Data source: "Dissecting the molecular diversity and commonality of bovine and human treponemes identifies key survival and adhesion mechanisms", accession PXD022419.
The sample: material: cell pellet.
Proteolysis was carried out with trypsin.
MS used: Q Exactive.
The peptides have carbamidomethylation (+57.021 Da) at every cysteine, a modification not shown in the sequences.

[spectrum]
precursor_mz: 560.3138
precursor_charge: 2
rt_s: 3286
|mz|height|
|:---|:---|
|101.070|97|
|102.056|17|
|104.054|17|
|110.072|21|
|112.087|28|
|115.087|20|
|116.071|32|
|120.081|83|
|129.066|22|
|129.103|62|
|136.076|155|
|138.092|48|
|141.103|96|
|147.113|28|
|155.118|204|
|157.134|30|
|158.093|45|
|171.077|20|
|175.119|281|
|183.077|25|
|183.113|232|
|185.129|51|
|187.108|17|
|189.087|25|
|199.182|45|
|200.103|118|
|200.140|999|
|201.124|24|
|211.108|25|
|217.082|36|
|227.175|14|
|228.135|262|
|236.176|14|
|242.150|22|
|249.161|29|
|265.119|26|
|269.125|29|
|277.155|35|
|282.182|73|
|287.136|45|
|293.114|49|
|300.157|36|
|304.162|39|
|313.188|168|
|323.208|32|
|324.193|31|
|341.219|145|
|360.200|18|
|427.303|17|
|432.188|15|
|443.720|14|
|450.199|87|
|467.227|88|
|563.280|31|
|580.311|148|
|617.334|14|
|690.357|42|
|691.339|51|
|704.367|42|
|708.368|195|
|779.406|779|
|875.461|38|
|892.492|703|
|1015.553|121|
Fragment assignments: y1 175.119; y2 304.162; y3 467.227; y4 580.311; y5 708.368; y6 779.406; y7 892.492; b2 228.135; b3 341.219; y1-NH3 158.093; y2-NH3 287.136; y3-NH3 450.199; y4-NH3 563.280; y5-H2O 690.357; y5-NH3 691.339; y7-NH3 875.461; b2-NH3 211.108; b3-H2O 323.208; b3-NH3 324.193; a2 200.140; int(LA-CO) 157.134; int(LA) 185.129; int(LL-CO) 199.182; int(AQ) 200.103; int(LL) 227.175; int(QL) 242.150; int(LY-CO) 249.161; int(YE-CO) 265.119; int(LY) 277.155; int(YE) 293.114; int(LAQ) 313.188; imm. Q 101.070; imm. E 102.056; imm. R-NH3 112.087; imm. Y 136.076
Putative IDs:
#1 NLLAQLYER: very strong, 99%
Mods: none; Chemical formula: C50H82N14O15; Monoisotopic mass: 1118.6084 Da; Error: +4.1 ppm; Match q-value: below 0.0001; Protein match: Restriction endonuclease type IV Mrr domain-containing protein (HMPREF9195_01052, A0AA87NM58); Residues: 105-113; Observed mass: 1118.613 Da; Residues the ladder does not order: N1-L2